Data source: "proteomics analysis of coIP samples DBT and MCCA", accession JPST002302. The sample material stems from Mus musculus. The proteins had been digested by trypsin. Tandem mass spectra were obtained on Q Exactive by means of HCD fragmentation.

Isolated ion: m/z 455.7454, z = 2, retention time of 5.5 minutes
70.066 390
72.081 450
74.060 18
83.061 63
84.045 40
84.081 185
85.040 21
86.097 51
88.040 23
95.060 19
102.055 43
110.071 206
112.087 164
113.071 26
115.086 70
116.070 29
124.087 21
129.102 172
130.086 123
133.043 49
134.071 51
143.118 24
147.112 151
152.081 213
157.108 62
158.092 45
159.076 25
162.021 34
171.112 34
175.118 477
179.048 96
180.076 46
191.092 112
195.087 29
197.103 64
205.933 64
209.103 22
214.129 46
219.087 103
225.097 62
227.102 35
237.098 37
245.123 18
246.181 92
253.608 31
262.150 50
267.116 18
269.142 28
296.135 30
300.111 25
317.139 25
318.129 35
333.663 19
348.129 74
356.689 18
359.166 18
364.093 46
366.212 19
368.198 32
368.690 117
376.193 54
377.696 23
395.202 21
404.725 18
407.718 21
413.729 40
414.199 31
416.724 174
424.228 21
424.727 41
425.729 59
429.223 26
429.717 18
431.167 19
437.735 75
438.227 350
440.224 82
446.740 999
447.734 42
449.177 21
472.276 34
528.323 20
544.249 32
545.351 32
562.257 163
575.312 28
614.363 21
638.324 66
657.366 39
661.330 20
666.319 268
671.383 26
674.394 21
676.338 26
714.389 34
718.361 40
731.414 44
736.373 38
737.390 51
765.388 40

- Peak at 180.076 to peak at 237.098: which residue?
  For a gap of 57.022, the match is glycine (G), with residue mass 57.021.

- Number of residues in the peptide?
  It contains 7 residues.

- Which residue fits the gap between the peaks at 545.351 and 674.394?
  With a residue mass of 129.043, glutamate (E) matches the gap of 129.043.

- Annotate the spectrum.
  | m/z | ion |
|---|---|
| 175.118 | y1 |
| 545.351 | y4 |
| 674.394 | y5 |
| 731.414 | y6 |
| 366.212 | y6(2+) |
| 180.076 | b1 |
| 237.098 | b2 |
| 736.373 | b6 |
| 368.690 | b6(2+) |
| 157.108 | y1-H2O |
| 158.092 | y1-NH3 |
| 528.323 | y4-NH3 |
| 657.366 | y5-NH3 |
| 714.389 | y6-NH3 |
| 219.087 | b2-H2O |
| 348.129 | b3-H2O |
| 449.177 | b4-H2O |
| 562.257 | b5-H2O |
| 718.361 | b6-H2O |
| 152.081 | a1 |
| 209.103 | a2 |
| 446.740 | p-H2O(2+) |
| 74.060 | imm. T |
| 84.045 | imm. E-H2O |
| 86.097 | imm. L/I |
| 102.055 | imm. E |
| 110.071 | imm. H |
| 112.087 | imm. R-NH3 |

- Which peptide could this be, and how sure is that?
  (ac)-HGETLRR - probable, 90%